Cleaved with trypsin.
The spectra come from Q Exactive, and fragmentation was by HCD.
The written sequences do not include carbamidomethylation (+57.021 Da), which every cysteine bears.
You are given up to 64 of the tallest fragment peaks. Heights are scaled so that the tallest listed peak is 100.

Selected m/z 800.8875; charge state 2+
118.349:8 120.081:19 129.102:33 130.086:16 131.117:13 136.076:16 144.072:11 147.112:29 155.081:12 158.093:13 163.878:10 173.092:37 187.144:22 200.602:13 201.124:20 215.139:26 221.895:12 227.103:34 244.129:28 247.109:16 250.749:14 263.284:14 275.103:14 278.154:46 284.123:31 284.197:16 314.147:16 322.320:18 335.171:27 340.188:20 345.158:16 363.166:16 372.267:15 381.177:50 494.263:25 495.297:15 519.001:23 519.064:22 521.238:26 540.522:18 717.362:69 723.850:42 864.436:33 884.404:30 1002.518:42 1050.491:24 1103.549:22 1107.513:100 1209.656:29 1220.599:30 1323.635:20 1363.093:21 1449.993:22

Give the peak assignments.
1107.513 = y10; 717.362 = y6; 381.177 = b4; 278.154 = y2; 723.850 = y13^2; 227.103 = internal PE; 129.102 = y1-H2O; 864.436 = y7; 284.123 = internal GPE; 1220.599 = y11; 147.112 = y1; 521.238 = y4; 494.263 = b5; 1050.491 = y9; 340.188 = internal PEL; 120.081 = immonium F; 130.086 = y1-NH3; 363.166 = b4-H2O; 155.081 = b2

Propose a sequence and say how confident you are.
PGPELGGEFPVQDMK (99%)

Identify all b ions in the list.
b2, b4 and b5.

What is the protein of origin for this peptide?
MAP kinase-activating death domain protein (Madd, Q80U28), residues 1534 to 1548.

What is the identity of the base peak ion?
mz=1107.513; ion=y10; description=the last 10 residues (GGEFPVQDMK), charge 1+